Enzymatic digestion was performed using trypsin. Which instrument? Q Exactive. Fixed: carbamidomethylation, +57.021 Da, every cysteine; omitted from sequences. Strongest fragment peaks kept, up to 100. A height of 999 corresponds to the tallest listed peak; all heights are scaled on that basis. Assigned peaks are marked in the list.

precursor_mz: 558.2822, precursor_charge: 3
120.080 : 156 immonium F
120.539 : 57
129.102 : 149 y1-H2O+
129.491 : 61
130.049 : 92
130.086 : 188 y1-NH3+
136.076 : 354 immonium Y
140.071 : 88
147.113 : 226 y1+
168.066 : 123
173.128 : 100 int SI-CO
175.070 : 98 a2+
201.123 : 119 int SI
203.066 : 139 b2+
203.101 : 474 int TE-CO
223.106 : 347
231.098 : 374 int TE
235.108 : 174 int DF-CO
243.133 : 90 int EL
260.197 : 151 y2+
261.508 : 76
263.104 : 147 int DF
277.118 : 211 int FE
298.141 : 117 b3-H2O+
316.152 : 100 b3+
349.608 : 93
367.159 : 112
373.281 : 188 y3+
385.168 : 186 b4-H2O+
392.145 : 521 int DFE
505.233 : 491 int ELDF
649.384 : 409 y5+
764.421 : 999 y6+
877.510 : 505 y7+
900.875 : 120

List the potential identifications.
1. DSISYTELDFELIK, probability 99%

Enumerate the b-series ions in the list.
b2 and b3.

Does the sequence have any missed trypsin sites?
Count: 0.

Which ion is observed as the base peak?
m/z 764.421: y6+, the last 6 residues (DFELIK), charge 1+.